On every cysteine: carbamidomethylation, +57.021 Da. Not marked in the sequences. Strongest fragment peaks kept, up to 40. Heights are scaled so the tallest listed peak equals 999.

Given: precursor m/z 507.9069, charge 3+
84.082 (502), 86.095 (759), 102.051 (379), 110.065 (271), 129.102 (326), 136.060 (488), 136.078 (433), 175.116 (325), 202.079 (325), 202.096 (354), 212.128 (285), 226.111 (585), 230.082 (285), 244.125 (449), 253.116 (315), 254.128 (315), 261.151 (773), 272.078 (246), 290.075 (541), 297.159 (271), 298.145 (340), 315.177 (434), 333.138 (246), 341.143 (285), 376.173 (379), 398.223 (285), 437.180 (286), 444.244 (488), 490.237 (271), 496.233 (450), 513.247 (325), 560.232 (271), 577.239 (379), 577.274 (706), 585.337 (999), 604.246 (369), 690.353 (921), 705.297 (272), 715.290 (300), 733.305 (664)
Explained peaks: y2 (261.151) | y3 (376.173) | b2 (315.177) | b4 (604.246) | y1-H2O (129.102) | y2-NH3 (244.125) | imm. L/I (86.095)
ID: KWECEVISNDNK, very likely
Modifications: only the fixed ones
Calculated monoisotopic mass: 1520.6929 Da
Explained intensity: 21%
Bond coverage: 4 of 11
From protein: Na(+)-translocating NADH-quinone reductase subunit F (nqrF, A6T526)
Protein positions: 131-142
Species: Klebsiella pneumoniae
Measured neutral mass: 1520.699 Da

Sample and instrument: The sample derives from Klebsiella pneumoniae. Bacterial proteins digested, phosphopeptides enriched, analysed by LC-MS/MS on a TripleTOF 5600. The sample: extract: phosphopeptide enrichment. Proteins were subjected to digestion with trypsin. Note that the instrument was TripleTOF 5600.